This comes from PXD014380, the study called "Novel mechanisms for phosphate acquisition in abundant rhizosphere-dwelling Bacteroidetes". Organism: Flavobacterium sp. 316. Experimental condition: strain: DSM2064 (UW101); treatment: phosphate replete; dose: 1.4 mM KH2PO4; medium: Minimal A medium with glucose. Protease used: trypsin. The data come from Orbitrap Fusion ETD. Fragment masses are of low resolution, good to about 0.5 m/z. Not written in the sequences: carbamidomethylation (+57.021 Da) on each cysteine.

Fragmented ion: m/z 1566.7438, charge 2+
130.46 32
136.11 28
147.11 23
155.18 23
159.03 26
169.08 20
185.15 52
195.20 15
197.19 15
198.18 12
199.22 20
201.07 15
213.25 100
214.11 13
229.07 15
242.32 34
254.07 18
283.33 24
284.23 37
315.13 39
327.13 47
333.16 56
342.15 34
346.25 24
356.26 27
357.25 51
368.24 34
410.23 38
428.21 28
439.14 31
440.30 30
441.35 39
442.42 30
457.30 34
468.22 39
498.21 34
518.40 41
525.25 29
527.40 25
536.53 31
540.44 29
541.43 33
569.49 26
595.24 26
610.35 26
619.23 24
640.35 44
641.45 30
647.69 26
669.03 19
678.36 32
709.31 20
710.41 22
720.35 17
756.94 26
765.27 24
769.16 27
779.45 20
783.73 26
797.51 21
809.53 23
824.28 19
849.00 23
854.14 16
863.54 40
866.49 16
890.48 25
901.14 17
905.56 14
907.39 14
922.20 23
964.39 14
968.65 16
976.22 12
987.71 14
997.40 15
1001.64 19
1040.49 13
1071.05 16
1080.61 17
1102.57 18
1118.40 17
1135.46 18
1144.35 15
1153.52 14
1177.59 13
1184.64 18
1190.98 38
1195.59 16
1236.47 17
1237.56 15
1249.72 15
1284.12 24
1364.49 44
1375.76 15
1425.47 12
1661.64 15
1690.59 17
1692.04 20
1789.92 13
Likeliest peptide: IVEVAGASTASGAIVQQWDNNNQTCGQWK [0.99]
Calculated monoisotopic mass: 3131.4731 Da; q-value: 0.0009; Stretches of unproven order: I1-V2, A5-G6, S8-W18, G26-Q27
Annotated peaks: y1 147.11; imm(W) 159.03; a2 185.15; b2-H2O 195.20; b2 213.25; y2-H2O 315.13; y2 333.16; b3 342.15; b4 441.35; y4 518.40; a6 541.43; b6 569.49; b7 640.35; y5 678.36; b8-H2O 709.31; y6 779.45; y7-NH3 890.48; y7 907.39; b11-H2O 968.65; y9-NH3 1118.40; y9 1135.46; y10 1249.72; y11 1364.49; y13-NH3 1661.64